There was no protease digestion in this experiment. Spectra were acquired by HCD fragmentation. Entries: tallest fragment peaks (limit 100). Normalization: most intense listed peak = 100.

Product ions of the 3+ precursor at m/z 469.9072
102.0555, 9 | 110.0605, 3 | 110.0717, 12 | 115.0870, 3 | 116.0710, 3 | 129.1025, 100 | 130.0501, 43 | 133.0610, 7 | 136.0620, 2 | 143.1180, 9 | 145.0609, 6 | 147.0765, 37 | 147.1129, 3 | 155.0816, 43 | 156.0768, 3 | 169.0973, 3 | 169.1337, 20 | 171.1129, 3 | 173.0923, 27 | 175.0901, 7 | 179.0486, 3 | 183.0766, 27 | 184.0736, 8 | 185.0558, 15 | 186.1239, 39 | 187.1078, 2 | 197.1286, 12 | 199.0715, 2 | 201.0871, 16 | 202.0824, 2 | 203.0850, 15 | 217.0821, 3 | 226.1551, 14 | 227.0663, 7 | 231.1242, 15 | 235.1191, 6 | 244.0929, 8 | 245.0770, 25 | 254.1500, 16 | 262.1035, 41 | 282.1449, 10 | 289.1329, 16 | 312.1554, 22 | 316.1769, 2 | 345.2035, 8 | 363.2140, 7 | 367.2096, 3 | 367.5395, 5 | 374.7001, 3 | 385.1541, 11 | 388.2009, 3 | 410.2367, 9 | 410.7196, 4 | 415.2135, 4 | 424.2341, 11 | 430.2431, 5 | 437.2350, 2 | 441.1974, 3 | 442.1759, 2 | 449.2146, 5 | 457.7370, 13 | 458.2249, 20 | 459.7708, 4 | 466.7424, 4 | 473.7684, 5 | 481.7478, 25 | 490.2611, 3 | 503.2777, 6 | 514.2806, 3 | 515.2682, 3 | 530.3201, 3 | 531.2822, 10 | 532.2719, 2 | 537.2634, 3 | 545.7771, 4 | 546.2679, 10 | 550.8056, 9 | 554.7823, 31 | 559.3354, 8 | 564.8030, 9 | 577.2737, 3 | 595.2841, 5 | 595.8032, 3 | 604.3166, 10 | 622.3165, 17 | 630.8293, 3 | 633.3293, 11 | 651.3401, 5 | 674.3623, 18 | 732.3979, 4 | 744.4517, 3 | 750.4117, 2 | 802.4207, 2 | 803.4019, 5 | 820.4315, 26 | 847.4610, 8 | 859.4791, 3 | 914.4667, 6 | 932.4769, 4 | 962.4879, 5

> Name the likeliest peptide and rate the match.
EAVCGKPKHPVDQ (99%)

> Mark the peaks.
102.0555 a1 | 110.0717 imm H | 130.0501 y1-NH3 | 143.1180 int. AV-CO | 147.0765 y1 | 169.1337 int. PV-CO | 171.1129 int. AV | 173.0923 a2 | 175.0901 int. VC-CO | 183.0766 b2-H2O | 186.1239 int. GK | 197.1286 int. PV | 201.0871 b2 | 203.0850 int. VC | 226.1551 int. KP | 235.1191 int. HP | 244.0929 y2-H2O | 245.0770 y2-NH3 | 262.1035 y2 | 282.1449 b3-H2O | 289.1329 int. CGK | 312.1554 int. PVD | 363.2140 int. PKH | 385.1541 b4-H2O | 388.2009 int. VCGK | 410.7196 y7 2+ | 441.1974 y4-NH3 | 442.1759 b5-H2O | 449.2146 int. HPVD | 458.2249 y4 | 466.7424 b9-H2O 2+ | 503.2777 y9 2+ | 515.2682 b10-H2O 2+ | 545.7771 y10-H2O 2+ | 546.2679 y10-NH3 2+ | 554.7823 y10 2+ | 559.3354 int. PKHPV | 564.8030 b11-H2O 2+ | 577.2737 y5-H2O | 595.2841 y5 | 595.8032 y11-NH3 2+ | 604.3166 y11 2+ | 622.3165 b12-H2O 2+ | 630.8293 y12-H2O 2+ | 674.3623 int. PKHPVD | 802.4207 y7-H2O | 803.4019 y7-NH3 | 820.4315 y7 | 932.4769 b9-H2O

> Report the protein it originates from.
Haptoglobin (Hp, Q61646), residues 87 to 99.

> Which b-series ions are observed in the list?
b2.

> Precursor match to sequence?
Calc. m/z 469.9065, error +1.5 ppm.

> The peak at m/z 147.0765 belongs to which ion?
The m/z 147.0765 peak is y1, meaning the last residue (Q), charge 1+.